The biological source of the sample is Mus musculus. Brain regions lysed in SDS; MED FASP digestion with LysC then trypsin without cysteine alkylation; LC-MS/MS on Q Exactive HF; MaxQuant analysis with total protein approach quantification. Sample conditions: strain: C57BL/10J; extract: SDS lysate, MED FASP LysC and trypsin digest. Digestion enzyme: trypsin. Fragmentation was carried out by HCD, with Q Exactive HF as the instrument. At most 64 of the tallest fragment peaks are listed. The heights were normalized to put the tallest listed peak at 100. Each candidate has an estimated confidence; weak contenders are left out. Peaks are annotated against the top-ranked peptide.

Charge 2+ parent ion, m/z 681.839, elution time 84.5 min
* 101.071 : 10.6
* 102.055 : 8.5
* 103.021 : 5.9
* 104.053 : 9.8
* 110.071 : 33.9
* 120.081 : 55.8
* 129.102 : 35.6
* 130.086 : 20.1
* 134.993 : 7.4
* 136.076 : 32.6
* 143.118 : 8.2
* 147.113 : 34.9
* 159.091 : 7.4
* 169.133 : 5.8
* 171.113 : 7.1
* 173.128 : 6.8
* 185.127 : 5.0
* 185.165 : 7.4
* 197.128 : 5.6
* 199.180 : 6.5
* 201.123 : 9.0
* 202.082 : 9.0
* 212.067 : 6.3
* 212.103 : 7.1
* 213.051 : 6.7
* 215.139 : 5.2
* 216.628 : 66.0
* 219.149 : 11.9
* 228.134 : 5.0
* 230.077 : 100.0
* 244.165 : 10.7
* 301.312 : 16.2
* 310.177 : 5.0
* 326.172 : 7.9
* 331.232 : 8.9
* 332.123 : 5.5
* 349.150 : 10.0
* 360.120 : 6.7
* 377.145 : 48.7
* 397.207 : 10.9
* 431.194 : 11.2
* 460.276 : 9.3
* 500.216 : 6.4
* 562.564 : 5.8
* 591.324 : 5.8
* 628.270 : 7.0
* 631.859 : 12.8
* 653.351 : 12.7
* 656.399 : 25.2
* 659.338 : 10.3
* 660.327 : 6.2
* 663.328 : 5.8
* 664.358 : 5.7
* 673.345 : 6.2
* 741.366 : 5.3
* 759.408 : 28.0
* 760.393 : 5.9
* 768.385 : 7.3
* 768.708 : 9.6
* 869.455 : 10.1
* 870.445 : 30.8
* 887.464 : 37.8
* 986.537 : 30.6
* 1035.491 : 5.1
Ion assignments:
m/z 147.11: y1 +K
m/z 331.23: y3 +AL
m/z 460.28: y4 +E
m/z 656.40: y6 +PV
m/z 759.41: y7 +C
m/z 887.46: y8 +Q
m/z 986.54: y9 +V
m/z 230.08: b2 +DN
m/z 377.15: b3 +F
m/z 129.10: y1-H2O
m/z 130.09: y1-NH3
m/z 869.46: y8-H2O
m/z 870.45: y8-NH3
m/z 212.07: b2-H2O
m/z 213.05: b2-NH3
m/z 360.12: b3-NH3
m/z 202.08: a2
m/z 349.15: a3
m/z 169.13: PV-CO internal
m/z 185.13: AL internal
m/z 197.13: PV internal
m/z 228.13: VQ internal
m/z 326.17: PVE internal
m/z 397.21: PVEA internal
m/z 101.07: immonium Q
m/z 102.06: immonium E
m/z 120.08: immonium F
Best candidate: DNFVQCPVEALK (confidence 0.99)
Mods: none
Formula: C60H95N15O19S
Calculated monoisotopic mass: 1361.6649 Da
Explained intensity: 59%
Backbone bonds with an ion: 8 of 11
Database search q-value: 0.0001
Observed mass: 1361.663 Da
Residues the ladder does not order: D1-N2, P7-V8, A10-L11